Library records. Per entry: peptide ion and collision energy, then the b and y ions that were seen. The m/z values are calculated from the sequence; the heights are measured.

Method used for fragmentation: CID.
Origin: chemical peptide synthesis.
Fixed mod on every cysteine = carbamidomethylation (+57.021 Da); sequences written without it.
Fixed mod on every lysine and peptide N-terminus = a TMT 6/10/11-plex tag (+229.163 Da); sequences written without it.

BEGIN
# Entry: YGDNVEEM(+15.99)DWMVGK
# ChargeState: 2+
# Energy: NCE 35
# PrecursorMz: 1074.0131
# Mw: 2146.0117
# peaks
376.2757=8 y1
393.2336=7 b1
433.2972=29 y2
450.2550=4 b2
532.3656=20 y3
565.2819=100 b3
663.4061=6 y4
679.3249=23 b4
778.3933=19 b5
849.4854=34 y5
907.4359=35 b6
964.5123=8 y6
1036.4785=26 b7
1111.5477=8 y7
1183.5139=1 b8
1240.5903=12 y8
1298.5408=14 b9
1369.6329=11 y9
1468.7013=13 y10
1484.6201=2 b10
1582.7443=31 y11
1615.6606=8 b11
1697.7712=2 y12
1714.7290=7 b12
1754.7927=4 y13
1771.7505=3 b13
END

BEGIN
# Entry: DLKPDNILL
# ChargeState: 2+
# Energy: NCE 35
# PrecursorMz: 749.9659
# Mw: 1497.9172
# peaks
345.1971=8 b1
458.2812=2 b2
514.3130=100 b5^2+
571.3345=29 b6^2+
627.8765=69 b7^2+
684.3926=71 y6
815.5391=12 b3
1027.6188=3 b5
1041.6505=3 y7
1154.7346=9 y8
END

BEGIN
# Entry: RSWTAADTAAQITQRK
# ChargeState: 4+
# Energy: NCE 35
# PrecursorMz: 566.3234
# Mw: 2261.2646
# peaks
188.6415=1 y1^2+
193.6393=1 b1^2+
237.1553=3 b2^2+
266.6920=1 y2^2+
330.1950=3 b3^2+
334.8801=1 y6^3+
358.5591=11 y7^3+
376.2757=25 y1
380.7188=7 b4^2+
381.2452=4 y4^2+
386.2713=3 b1
416.2374=7 b5^2+
437.7872=8 y5^2+
451.7559=9 b6^2+
473.3033=13 b2
477.9421=11 y11^3+
501.8165=9 y6^2+
509.2694=97 b7^2+
532.3768=7 y2
535.3037=3 y13^3+
537.3351=45 y7^2+
572.8536=19 y8^2+
595.3118=23 b9^2+
597.3301=5 y14^3+
623.3774=100 y9^2+
626.3408=4 y15^3+
629.6727=17 b15^3+
630.8303=31 b10^2+
659.3827=5 b3
660.4354=5 y3
680.8909=44 y10^2+
694.8596=39 b11^2+
716.4095=40 y11^2+
751.9280=32 y12^2+
760.4304=3 b4
761.4831=7 y4
801.9255=3 b13^2+
802.4519=9 y13^2+
831.4675=8 b5
865.9548=1 b14^2+
874.5671=3 y5
895.4915=5 y14^2+
902.5046=1 b6
939.0076=5 y15^2+
1017.5315=3 b7
END

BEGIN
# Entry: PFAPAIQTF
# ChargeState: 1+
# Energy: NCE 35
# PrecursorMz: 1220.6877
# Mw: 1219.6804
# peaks
474.2914=40 b2
545.3285=100 b3
642.3813=8 b4
676.3665=16 y6
713.4184=69 b5
747.4036=6 y7
826.5024=95 b6
954.5610=92 b7
1055.6086=65 b8
END

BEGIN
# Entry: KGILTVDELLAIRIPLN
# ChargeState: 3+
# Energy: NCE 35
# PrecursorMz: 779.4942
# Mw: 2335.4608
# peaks
322.7284=2 b2^2+
343.1976=8 y3
379.2704=7 b3^2+
435.8125=11 b4^2+
456.2816=4 y4
486.3363=17 b5^2+
535.8705=10 b6^2+
576.3610=1 y10^2+
587.4281=2 b1
593.3840=78 b7^2+
612.3828=16 y5
633.8745=1 y11^2+
644.4496=13 b2
657.9053=84 b8^2+
683.4086=4 y12^2+
714.4473=97 b9^2+
725.4669=22 y6
733.9325=3 y13^2+
757.5336=14 b3
770.9894=15 b10^2+
796.5040=27 y7
806.5079=55 b11^2+
863.0499=20 b12^2+
870.6177=3 b4
875.5273=2 y16^2+
909.5880=23 y8
941.1005=54 b13^2+
971.6653=3 b5
997.6425=100 b14^2+
1022.6721=8 y9
1046.1689=6 b15^2+
1070.7338=1 b6
1102.7109=9 b16^2+
1151.7147=8 y10
1185.7607=3 b7
1266.7416=5 y11
1314.8033=10 b8
1365.8101=2 y12
1427.8873=1 b9
1466.8577=2 y13
END

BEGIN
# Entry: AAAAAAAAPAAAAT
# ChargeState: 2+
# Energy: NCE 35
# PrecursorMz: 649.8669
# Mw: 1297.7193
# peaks
501.2667=50 y6
572.3038=32 y7
585.3558=7 b5
656.3929=7 b6
714.3781=4 y9
727.4300=54 b7
798.4671=100 b8
895.5199=4 b9
1037.5941=7 b11
1108.6312=7 b12
END

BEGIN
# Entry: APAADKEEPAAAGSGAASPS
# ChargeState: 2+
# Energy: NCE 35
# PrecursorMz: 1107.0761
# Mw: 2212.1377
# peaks
469.2972=2 b3
540.3343=2 b4
633.2839=1 y8
655.3613=24 b5
704.3210=2 y9
719.9008=3 b10^2+
755.4193=13 b11^2+
775.3581=1 y10
779.8992=2 y15^2+
790.9379=13 b12^2+
819.4486=6 b13^2+
862.9646=8 b14^2+
891.4753=18 b15^2+
926.9939=39 b16^2+
943.4479=6 y12
956.9761=4 y19^2+
962.5125=70 b17^2+
1006.0284=100 b18^2+
1012.6191=4 b6
1054.5548=4 b19^2+
1072.4906=3 y13
1141.6617=8 b7
1270.7043=23 b8
1438.7942=9 b10
1509.8313=6 b11
1558.7910=12 y15
1580.8684=6 b12
1637.8899=1 b13
1781.9434=1 b15
1912.9449=4 y19
END